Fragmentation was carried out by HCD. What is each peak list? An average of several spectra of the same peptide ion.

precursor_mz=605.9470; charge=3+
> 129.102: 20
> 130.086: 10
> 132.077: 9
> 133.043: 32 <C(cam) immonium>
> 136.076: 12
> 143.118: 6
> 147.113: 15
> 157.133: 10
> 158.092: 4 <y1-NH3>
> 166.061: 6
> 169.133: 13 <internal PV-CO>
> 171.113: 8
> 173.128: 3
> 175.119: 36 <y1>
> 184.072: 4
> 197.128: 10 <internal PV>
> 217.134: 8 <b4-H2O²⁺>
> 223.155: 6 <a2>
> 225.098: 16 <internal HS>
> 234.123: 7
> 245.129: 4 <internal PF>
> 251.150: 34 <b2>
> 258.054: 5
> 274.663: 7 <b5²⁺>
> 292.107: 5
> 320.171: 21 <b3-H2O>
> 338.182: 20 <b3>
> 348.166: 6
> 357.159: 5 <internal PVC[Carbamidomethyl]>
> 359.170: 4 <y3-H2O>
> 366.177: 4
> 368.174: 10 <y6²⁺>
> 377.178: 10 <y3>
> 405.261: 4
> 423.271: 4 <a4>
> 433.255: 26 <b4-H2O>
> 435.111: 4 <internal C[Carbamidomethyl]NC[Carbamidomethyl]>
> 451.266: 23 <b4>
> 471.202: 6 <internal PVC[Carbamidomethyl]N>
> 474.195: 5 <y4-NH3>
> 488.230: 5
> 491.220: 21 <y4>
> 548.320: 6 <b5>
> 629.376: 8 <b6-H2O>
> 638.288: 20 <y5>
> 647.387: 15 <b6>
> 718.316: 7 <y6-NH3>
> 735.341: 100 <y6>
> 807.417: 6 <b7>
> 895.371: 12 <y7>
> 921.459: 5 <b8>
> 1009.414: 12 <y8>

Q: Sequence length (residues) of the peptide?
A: The peptide has 15 residues.

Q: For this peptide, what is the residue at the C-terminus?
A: That is arginine (R).

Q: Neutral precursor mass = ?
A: 1814.819 Da, where the mass equals 3 times (m/z − 1.00728).

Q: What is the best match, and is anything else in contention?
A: LHSIPVC[Carbamidomethyl]NC[Carbamidomethyl]PFNSDR (0.99)

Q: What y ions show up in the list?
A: y1, y3, y4, y5, y6, y7 and y8.

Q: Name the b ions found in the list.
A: b2, b3, b4, b5, b6, b7 and b8.